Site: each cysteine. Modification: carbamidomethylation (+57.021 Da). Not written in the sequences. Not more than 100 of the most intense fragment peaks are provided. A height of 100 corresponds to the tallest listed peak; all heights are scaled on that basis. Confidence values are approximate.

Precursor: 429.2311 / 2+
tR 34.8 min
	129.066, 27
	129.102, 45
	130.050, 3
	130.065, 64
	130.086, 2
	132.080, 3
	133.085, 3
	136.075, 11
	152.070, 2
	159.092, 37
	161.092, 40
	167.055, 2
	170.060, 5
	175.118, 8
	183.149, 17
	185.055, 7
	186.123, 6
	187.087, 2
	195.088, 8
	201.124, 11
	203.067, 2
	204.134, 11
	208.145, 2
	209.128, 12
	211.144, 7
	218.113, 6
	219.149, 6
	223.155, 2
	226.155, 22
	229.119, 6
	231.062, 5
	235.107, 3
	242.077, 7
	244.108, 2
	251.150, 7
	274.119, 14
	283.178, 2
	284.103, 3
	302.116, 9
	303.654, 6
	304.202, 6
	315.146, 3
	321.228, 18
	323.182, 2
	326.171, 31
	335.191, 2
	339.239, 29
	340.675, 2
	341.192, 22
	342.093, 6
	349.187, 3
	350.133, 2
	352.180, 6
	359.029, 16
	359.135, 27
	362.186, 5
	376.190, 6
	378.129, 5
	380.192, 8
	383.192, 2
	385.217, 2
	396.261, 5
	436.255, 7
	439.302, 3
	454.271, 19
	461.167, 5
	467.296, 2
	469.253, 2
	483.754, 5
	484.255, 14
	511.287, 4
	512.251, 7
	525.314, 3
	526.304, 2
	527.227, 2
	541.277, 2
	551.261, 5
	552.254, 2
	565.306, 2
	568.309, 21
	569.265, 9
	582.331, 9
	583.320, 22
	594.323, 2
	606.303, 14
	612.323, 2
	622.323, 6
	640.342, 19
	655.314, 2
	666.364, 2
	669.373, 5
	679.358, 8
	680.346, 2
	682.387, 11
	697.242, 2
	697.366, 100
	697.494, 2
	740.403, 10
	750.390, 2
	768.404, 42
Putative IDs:
1) KPIDWGAA (0.98)
Mods: none | Matched intensity: 42% | Cleavages seen: 5 of 7 | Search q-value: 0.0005 | Taxon: Homo sapiens | Residues the ladder does not order: K1-P2, D4-W5
Peak identities:
159.092	immonium W
161.092	y2
208.145	b2-H2O
209.128	b2-NH3
218.113	y3
226.155	b2
315.146	int(WGA)
321.228	b3-H2O
326.171	int(PID)
339.239	b3
340.675	b6-NH3^2
349.187	b6^2
359.135	int(DWG)
376.190	b7-NH3^2
436.255	b4-H2O
512.251	int(PIDW)
640.342	b5
669.373	a6
679.358	b6-H2O
680.346	b6-NH3
697.366	b6
750.390	b7-H2O
768.404	b7

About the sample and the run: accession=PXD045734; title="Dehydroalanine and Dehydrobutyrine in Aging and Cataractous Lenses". The sample under study is from Homo sapiens. Conditions of this sample: material: lens fiber cells; extract: urea-insoluble fraction; lens region: outer nucleus. For digestion, trypsin was used. Instrument and fragmentation method: Q Exactive, HCD.